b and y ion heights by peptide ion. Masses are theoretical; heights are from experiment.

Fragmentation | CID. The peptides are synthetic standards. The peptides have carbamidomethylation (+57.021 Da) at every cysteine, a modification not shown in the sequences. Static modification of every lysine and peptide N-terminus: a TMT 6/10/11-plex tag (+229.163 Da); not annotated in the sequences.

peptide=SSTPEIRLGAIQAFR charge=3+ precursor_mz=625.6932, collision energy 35
317.20 = 10 b1
393.22 = 10 y3
404.23 = 10 b2
500.78 = 80 b7^2+
505.28 = 80 b3
516.31 = 10 y9^2+
521.28 = 30 y4
572.85 = 1000 y10^2+
585.84 = 10 b9^2+
634.37 = 20 y5
677.90 = 30 b11^2+
685.90 = 20 y12^2+
705.40 = 20 y6
731.38 = 590 b5
736.42 = 10 y13^2+
741.93 = 120 b12^2+
762.43 = 80 y7
777.45 = 150 b13^2+
779.94 = 40 y14^2+
844.46 = 20 b6
850.98 = 140 b14^2+
875.51 = 80 y8

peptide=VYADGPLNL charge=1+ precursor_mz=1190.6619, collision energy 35
492.30 = 90 b2
563.34 = 100 b3
678.37 = 1000 b4
735.39 = 110 b5
832.44 = 20 b6
862.43 = 40 y8
945.52 = 140 b7
1059.57 = 280 b8

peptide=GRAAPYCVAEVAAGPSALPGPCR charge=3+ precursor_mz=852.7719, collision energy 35
245.12 = 10 y4^2+
341.71 = 20 b5^2+
350.18 = 20 y6^2+
432.20 = 20 y3
477.74 = 120 y9^2+
489.22 = 60 y4
503.26 = 40 b7^2+
506.26 = 40 y10^2+
514.33 = 20 b3
541.77 = 20 y11^2+
552.79 = 70 b8^2+
577.29 = 50 y12^2+
585.37 = 20 b4
586.28 = 600 y5
588.31 = 150 b9^2+
626.83 = 20 y13^2+
652.83 = 440 b10^2+
682.42 = 30 b5
691.35 = 30 y14^2+
699.36 = 150 y6
702.37 = 730 b11^2+
726.87 = 30 y15^2+
737.89 = 880 b12^2+
770.40 = 90 y7
773.41 = 970 b13^2+
776.40 = 50 y16^2+
801.92 = 660 b14^2+
845.48 = 20 b6
857.43 = 30 y8
893.96 = 60 b16^2+
929.48 = 120 b17^2+
937.95 = 40 y18^2+
954.48 = 480 y9
986.02 = 1000 b18^2+
1005.51 = 30 b7
1011.50 = 630 y10
1021.99 = 20 y20^2+
1034.55 = 20 b19^2+
1057.51 = 30 y21^2+
1063.06 = 50 b20^2+
1082.54 = 320 y11
1104.58 = 50 b8
1153.58 = 160 y12
1175.62 = 20 b9
1191.60 = 100 b22^2+
1252.65 = 50 y13
1304.66 = 40 b10
1381.69 = 20 y14
1403.73 = 50 b11
1452.73 = 20 y15
1474.77 = 40 b12
1545.80 = 60 b13
1602.83 = 60 b14

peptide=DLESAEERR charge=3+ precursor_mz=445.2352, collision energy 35
166.11 = 470 y2^2+
175.12 = 210 y1
230.63 = 350 y3^2+
295.16 = 30 y4^2+
331.22 = 120 y2
345.20 = 230 b1
374.19 = 1000 y6^2+
458.28 = 220 b2
460.26 = 50 y3
495.25 = 270 y8^2+
580.29 = 240 b8^2+
587.32 = 560 b3
589.31 = 710 y4
660.34 = 10 y5
674.36 = 120 b4
745.39 = 80 b5
747.37 = 20 y6
874.44 = 200 b6
876.42 = 20 y7
1003.48 = 180 b7

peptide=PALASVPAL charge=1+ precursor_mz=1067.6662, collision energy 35
398.26 = 43 b2
511.34 = 106 b3
582.38 = 181 b4
669.41 = 436 b5
670.41 = 11 y7
768.48 = 1000 b6
865.53 = 11 b7
936.57 = 85 b8

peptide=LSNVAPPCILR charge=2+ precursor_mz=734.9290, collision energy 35
288.20 = 20 y2
343.25 = 170 b1
378.22 = 10 y6^2+
401.29 = 20 y3
430.29 = 100 b2
463.27 = 10 y8^2+
544.33 = 360 b3
561.32 = 20 y4
563.81 = 20 y10^2+
643.40 = 540 b4
658.37 = 70 y5
714.43 = 1000 b5
755.42 = 760 y6
811.49 = 40 b6
826.46 = 490 y7
908.54 = 10 b7
925.53 = 180 y8
1039.57 = 160 y9
1068.57 = 50 b8
1126.60 = 440 y10
1181.66 = 50 b9
1294.74 = 100 b10

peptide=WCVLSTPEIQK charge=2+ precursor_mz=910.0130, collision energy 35
376.28 = 210 y1
416.25 = 130 b1
472.78 = 90 y6^2+
504.33 = 140 y2
576.28 = 280 b2
617.42 = 220 y3
675.35 = 350 b3
746.46 = 20 y4
788.43 = 480 b4
843.51 = 1000 y5
875.46 = 300 b5
944.56 = 220 y6
976.51 = 290 b6
1031.59 = 540 y7
1144.68 = 390 y8
1202.61 = 160 b8
1243.75 = 160 y9
1315.69 = 110 b9
1403.78 = 210 y10
1443.75 = 90 b10